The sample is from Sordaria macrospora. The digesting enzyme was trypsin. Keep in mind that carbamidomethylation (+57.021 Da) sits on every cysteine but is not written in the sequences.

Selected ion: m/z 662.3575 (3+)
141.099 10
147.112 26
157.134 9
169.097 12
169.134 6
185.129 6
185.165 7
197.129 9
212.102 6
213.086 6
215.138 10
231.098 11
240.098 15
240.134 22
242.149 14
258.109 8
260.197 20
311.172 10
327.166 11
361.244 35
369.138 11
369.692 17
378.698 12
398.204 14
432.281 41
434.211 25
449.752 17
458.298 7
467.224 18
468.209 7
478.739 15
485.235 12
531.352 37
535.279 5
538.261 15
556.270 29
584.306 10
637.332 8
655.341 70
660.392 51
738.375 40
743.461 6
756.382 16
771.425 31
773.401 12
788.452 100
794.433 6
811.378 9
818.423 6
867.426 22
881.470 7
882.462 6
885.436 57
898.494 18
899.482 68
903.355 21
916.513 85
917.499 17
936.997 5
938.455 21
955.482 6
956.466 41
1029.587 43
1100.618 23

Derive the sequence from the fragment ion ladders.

Precursor m/z 662.3575, charge 3+, neutral mass 1984.051 Da.

With water plus a proton (19.018) as the starting point, the y ladder from the C-terminus reads:
y1 147.112: +128.094 = K
y2 260.197: +113.085 = L/I
y3 361.244: +101.047 = T
y4 432.281: +71.037 = A
y5 531.352: +99.071 = V
y6 660.392: +129.040 = E
y7 788.452: +128.060 = Q
y8 916.513: +128.061 = Q
y9 1029.587: +113.074 = L/I
y10 1100.618: +71.031 = A
The last y ion falls 884.44 short of MH+, which corresponds to a gap, left open

With a proton (1.007) as the starting point, the b ladder from the N-terminus reads:
b2 169.097: +168.090 = possibly A + P (order not shown)
b3 240.134: +71.037 = A
b4 311.172: +71.038 = A
b5 398.204: +87.032 = S
b6 485.235: +87.031 = S
b7 556.270: +71.035 = A
b8 655.341: +99.071 = V
b9 756.382: +101.041 = T
b10 885.436: +129.054 = possibly E
b11 956.466: +71.030 = A

The steps fix [168.090 Da]AASSAVT[129.054 Da]ALQQEVATLK, where a mass stands for residues that they leave open. L stands for leucine or isoleucine, which have the same mass.

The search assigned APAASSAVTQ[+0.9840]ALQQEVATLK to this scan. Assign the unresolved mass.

168.090 = AP (calculated 168.090)
129.054 = Q[+0.9840] (calculated 129.043)
The whole peptide comes to 1984.048 Da, against 1984.051 measured.

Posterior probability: 85%
Also possible: PAAASSAVTQ[+0.9840]ALQQEVATLK (confidence 10%)
Annotation (best match): 147.112 [y1], 157.134 [AL-CO internal], 169.097 [b2], 185.129 [AL internal], 197.129 [TL-H2O internal], 213.086 [TQ[+0.9840]-H2O internal], 215.138 [TL internal], 231.098 [TQ[+0.9840] internal], 240.098 [QE-H2O internal], 240.134 [b3], 242.149 [LQ internal], 258.109 [QE internal], 260.197 [y2], 311.172 [b4], 327.166 [PAAS internal], 361.244 [y3], 398.204 [b5], 432.281 [y4], 449.752 [y8-H2O++], 467.224 [b6-H2O], 485.235 [b6], 531.352 [y5], 538.261 [b7-H2O], 556.270 [b7], 637.332 [b8-H2O], 655.341 [b8], 660.392 [y6], 738.375 [b9-H2O], 756.382 [b9], 771.425 [y7-NH3], 788.452 [y7], 794.433 [y15++], 867.426 [b10-H2O], 885.436 [b10], 898.494 [y8-H2O], 899.482 [y8-NH3], 916.513 [y8], 938.455 [b11-H2O], 956.466 [b11], 1029.587 [y9], 1100.618 [y10]